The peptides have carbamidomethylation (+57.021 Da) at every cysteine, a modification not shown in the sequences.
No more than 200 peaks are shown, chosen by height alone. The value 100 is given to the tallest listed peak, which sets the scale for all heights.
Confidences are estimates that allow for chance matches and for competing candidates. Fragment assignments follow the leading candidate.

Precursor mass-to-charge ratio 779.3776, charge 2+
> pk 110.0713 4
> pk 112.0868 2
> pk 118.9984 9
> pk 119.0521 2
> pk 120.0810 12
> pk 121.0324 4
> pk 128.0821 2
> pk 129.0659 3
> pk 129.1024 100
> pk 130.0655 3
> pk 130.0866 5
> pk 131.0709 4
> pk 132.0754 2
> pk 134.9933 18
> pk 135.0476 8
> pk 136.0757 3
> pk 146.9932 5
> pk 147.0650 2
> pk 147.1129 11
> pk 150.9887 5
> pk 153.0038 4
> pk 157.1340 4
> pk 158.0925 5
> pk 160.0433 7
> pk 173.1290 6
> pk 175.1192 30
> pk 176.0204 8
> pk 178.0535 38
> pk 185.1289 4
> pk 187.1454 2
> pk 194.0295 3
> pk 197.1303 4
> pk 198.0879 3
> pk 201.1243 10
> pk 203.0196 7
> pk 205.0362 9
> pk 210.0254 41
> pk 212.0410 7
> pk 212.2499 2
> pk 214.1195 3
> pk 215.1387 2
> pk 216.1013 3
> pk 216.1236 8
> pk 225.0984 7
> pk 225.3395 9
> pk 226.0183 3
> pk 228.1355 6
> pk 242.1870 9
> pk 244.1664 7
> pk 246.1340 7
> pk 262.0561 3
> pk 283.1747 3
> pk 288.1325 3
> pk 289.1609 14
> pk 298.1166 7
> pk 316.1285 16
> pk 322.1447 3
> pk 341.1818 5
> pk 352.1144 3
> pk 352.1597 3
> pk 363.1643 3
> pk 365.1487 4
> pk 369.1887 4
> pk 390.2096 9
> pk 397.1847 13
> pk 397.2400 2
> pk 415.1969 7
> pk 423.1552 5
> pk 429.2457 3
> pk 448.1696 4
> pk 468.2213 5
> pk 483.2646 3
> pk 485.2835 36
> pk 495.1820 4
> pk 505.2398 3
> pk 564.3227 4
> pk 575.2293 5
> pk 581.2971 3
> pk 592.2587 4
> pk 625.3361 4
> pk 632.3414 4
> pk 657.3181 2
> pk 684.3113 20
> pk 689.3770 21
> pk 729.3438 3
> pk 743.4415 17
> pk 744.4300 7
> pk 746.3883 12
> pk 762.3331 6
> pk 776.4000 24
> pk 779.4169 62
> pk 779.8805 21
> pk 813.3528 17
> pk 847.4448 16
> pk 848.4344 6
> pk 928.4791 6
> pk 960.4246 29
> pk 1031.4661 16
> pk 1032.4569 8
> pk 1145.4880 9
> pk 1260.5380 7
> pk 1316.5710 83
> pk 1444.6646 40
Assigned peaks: 175.1192 -> y1 +R | 289.1609 -> y3 +GG | 390.2096 -> y4 +T | 684.3113 -> y6 +YM | 813.3528 -> y7 +E | 960.4246 -> y8 +F | 1031.4661 -> y9 +A | 1145.4880 -> y10 +N | 1316.5710 -> y12 +GN | 1444.6646 -> y13 +K | 242.1870 -> b2 +IK | 158.0925 -> y1-NH3 | 581.2971 -> b6-NH3 | 112.0868 -> imm R-NH3 | 120.0810 -> imm F | 136.0757 -> imm Y
Call: IKGNNAFEYMTGGR
Certainty: confident, 99%
Modifications: none
Calculated mass: 1556.7406 Da
Error: +0.1 ppm
Matched intensity: 28%
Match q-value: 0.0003
Protein match: Glutamate synthase [NADH] (GLT1, Q12680)
Organism: Saccharomyces cerevisiae
Measured neutral mass: 1556.741 Da
Order not shown by the fragments: G3-N4, Y9-M10

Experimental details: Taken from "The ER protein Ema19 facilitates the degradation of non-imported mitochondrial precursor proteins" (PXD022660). Organisms in this study: Chlamydomonas reinhardtii and Saccharomyces cerevisiae. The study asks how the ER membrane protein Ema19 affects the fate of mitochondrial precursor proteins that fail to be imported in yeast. Recorded for this sample: material: cell lysate; medium: full medium with 2% glucose; extract: GFP-Trap co-immunoprecipitation, on-bead tryptic digest. Peptides were produced with trypsin as the protease. The experiment used Q Exactive HF as its mass spectrometer. Multiply charged fragments may be listed at their singly charged m/z, since the data were charge-deconvoluted.